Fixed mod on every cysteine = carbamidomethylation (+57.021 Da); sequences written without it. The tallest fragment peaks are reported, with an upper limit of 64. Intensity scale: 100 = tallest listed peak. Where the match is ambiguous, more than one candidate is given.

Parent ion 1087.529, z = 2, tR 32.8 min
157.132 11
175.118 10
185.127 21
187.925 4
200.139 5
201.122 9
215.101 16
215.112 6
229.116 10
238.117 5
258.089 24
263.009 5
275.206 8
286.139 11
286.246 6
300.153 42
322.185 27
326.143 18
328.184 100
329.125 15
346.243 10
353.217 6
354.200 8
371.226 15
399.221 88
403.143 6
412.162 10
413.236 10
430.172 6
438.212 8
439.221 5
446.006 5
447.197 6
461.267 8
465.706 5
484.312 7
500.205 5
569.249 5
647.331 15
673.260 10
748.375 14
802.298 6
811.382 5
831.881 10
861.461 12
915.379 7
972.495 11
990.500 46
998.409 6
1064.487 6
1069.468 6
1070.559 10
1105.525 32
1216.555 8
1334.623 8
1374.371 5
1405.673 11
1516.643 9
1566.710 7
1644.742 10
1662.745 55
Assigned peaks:
mz,ion
275.206,y2 +KK
346.243,y3 +A
461.267,y4 +D
647.331,y6 +GE
748.375,y7 +T
861.461,y8 +L
990.500,y9 +E
1105.525,y10 +N(+0.98)
1334.623,y12 +TQ
1405.673,y13 +A
1662.745,y15 +PC
831.881,y15++
215.101,b2 +VD
328.184,b3 +I
399.221,b4 +A
972.495,y9-H2O
1216.555,y11-NH3
1644.742,y15-H2O
371.226,a4
157.132,internal-IA-CO
185.127,internal-IA
200.139,internal-AK
201.122,internal-DI-CO
229.116,internal-DI
258.089,internal-PC
300.153,internal-DIA
329.125,internal-PCA
403.143,internal-TGED
413.236,internal-DIAI
430.172,internal-PCAT
673.260,internal-PCATQN(+0.98)
Ranking:
- VDIAIPCATQN(+0.98)ELTGEDAKK, 99%
Calculated mass: 2173.0573 Da
Backbone bonds with an ion: 14 of 19
From protein: Glutamate dehydrogenase (Fjoh_0708, A5FM33)

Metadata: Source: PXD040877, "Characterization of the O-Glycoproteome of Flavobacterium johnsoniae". Taxonomy: Flavobacterium johnsoniae UW101. Recorded for this sample: strain: UW101; material: soluble fraction; extract: SDS-PAGE gel bands, trypsin digest. The digestion used trypsin. Tandem mass spectra were obtained on Orbitrap Fusion Lumos.